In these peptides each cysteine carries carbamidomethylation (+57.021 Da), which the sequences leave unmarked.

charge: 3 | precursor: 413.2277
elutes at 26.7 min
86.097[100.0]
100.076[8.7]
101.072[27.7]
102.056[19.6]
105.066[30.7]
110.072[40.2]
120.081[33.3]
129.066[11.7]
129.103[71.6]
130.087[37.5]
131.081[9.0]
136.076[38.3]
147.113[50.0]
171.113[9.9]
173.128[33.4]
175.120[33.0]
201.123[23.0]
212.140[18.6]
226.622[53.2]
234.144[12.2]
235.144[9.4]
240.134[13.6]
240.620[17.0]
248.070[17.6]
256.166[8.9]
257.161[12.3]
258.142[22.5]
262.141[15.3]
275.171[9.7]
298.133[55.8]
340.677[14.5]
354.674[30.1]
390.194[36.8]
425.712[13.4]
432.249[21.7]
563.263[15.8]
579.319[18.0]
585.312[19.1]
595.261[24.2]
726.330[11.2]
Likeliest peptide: GREHDLAAIQK, confident, 99%
Mods: none
Molecular formula: C52H88N18O17
Mass error: +3.1 ppm
Protein: Probable phospholipase D F09G2.8 (F09G2.8, O17405)
Protein's organism: Caenorhabditis elegans
Order not shown by the fragments: G1-H4
Marked peaks: 86.097 (immonium L/I) | 101.072 (immonium Q) | 102.056 (immonium E) | 110.072 (immonium H) | 129.103 (y1-H2O) | 130.087 (y1-NH3) | 147.113 (y1) | 240.620 (b4(2+)) | 256.166 (internal LAA) | 257.161 (y2-H2O) | 258.142 (y2-NH3) | 275.171 (y2) | 298.133 (b5(2+)) | 354.674 (b6(2+)) | 390.194 (b7(2+)) | 425.712 (b8(2+)) | 595.261 (b5)

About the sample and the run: Species in the dataset: Caenorhabditis elegans and Homo sapiens. Digestion protease: trypsin. The instrument was Q Exactive HF, and the fragmentation method was HCD.